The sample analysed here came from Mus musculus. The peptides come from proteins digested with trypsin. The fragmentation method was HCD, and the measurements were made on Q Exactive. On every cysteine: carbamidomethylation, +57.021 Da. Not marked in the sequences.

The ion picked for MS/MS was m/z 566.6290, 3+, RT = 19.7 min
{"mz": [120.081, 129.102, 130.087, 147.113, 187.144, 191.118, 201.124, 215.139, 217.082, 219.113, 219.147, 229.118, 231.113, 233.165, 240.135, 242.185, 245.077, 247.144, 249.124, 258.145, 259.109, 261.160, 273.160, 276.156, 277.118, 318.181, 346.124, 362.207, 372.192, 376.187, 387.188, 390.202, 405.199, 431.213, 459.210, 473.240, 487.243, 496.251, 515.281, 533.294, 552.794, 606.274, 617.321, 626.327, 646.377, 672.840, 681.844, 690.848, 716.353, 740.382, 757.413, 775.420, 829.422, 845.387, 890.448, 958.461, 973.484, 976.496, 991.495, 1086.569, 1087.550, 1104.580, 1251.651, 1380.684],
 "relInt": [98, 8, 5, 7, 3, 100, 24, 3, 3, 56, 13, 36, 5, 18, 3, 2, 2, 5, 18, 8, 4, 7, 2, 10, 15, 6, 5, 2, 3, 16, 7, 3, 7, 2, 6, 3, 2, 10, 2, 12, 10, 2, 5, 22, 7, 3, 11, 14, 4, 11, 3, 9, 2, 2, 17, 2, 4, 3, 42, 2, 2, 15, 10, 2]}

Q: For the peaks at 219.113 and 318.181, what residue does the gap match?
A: Delta = 99.068; match: valine (V) (residue mass 99.068).

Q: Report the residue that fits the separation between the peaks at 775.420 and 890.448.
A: Measured gap 115.028 versus residue mass 115.027: a match to aspartate (D).

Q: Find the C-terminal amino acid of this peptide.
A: Lysine, K.

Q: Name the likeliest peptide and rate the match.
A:
1. AFVEFLTDEIKEEK (0.99)

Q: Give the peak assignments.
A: a2 191.12, imm F 120.08, b2 219.11, y8 991.50, internal VE 229.12, internal VE-CO 201.12, y10^2 626.33, internal EF-CO 249.12, internal FL-CO 233.17, y7 890.45, internal FVE 376.19, y9 1104.58, internal EF 277.12, y11^2 690.85, y4 533.29, y11-H2O^2 681.84, y12^2 740.38, y10 1251.65, y9^2 552.79, y8^2 496.25, y2 276.16, y6 775.42, y1-H2O 129.10, y2-H2O 258.15, y3 405.20, internal FL 261.16, y1 147.11, y5 646.38, y3-H2O 387.19, b3 318.18, internal LTDE 459.21, internal TDE 346.12, y10-H2O^2 617.32, y1-NH3 130.09, internal FV 247.14, internal EF-H2O 259.11, y8-H2O 973.48, internal TD 217.08, internal LT 215.14, internal EFL-H2O 372.19, internal EFL 390.20, y6-H2O 757.41, internal LT-CO 187.14, y9-H2O 1086.57, y9-NH3 1087.55, y4-H2O 515.28, y11 1380.68, internal IK 242.19, internal DE 245.08, internal FLT 362.21, y8-H2O^2 487.24

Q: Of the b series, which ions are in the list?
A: b2 and b3.